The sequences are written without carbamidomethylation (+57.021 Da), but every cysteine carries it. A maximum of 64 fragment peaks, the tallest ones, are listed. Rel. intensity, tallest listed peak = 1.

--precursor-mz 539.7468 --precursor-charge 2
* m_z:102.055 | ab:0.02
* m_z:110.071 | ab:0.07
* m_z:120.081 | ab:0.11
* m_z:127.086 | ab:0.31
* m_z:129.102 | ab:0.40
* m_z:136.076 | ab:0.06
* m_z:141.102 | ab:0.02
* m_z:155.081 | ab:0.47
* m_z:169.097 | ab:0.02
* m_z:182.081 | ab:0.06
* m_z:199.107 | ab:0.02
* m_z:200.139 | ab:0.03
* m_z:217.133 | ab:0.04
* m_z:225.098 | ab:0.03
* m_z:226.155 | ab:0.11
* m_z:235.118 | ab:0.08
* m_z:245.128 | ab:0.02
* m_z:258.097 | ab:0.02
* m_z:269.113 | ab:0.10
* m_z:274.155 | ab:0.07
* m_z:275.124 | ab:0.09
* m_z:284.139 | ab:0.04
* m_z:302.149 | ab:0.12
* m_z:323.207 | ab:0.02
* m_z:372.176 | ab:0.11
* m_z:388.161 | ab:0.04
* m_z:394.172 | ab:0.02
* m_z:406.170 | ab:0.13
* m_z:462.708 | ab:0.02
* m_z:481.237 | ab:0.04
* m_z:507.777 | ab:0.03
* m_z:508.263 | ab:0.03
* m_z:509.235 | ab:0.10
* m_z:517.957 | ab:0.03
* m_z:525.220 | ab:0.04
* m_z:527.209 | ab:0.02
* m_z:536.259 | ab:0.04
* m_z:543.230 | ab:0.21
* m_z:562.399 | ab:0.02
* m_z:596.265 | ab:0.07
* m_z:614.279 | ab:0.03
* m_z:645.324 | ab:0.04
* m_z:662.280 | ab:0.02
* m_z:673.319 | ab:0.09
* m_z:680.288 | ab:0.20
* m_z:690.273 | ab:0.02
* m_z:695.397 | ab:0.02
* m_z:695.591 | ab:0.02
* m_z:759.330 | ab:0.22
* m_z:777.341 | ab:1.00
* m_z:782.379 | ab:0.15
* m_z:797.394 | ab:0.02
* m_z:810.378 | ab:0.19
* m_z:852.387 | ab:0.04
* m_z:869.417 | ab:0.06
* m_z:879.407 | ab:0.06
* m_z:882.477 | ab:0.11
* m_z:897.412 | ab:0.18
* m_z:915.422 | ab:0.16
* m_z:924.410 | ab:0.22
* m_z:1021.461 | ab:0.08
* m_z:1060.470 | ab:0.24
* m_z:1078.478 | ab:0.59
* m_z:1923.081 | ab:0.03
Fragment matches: 182.081 (y1) | 269.113 (y2) | 406.170 (y3) | 543.230 (y4) | 680.288 (y5) | 777.341 (y6) | 924.410 (y7) | 462.708 (y7²⁺) | 1021.461 (y8) | 155.081 (b2) | 302.149 (b3) | 536.259 (b5) | 673.319 (b6) | 810.378 (b7) | 897.412 (b8) | 388.161 (y3-H2O) | 525.220 (y4-H2O) | 662.280 (y5-H2O) | 759.330 (y6-H2O) | 284.139 (b3-H2O) | 879.407 (b8-H2O) | 127.086 (a2) | 274.155 (a3) | 508.263 (a5) | 645.324 (a6) | 782.379 (a7) | 869.417 (a8) | 1078.478 (prec) | 217.133 (internal-PF-CO) | 225.098 (internal-HS) | 235.118 (internal-PH) | 245.128 (internal-PF) | 275.124 (internal-HH) | 372.176 (internal-PHH) | 509.235 (internal-PHHH) | 596.265 (internal-PHHHS) | 110.071 (imm. H) | 120.081 (imm. F) | 136.076 (imm. Y)
Putative peptide: GPFPHHHSY
Conf.: 99%
Precursor mass error: +0.9 ppm
Backbone bonds with an ion: 8 of 8
Source protein: Insulin-like growth factor 2 mRNA-binding protein 2 (IGF2BP2, Q9Y6M1)
Neutral mass: 1077.479 Da
Order not shown by the fragments: none

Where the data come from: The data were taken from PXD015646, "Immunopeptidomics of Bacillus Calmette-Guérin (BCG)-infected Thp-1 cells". Sample conditions: organism: Homo sapiens infected with Mycobacterium bovis BCG; strain: THP-1; material: macrophage-like cells (PMA-differentiated); treatment: infection with BCG-GFP; extract: HLA class I-bound peptides (W6/32 immunoprecipitation); fraction: pooled even HPLC fractions. Prep note: protease digestion skipped. The data come from Orbitrap Fusion Lumos.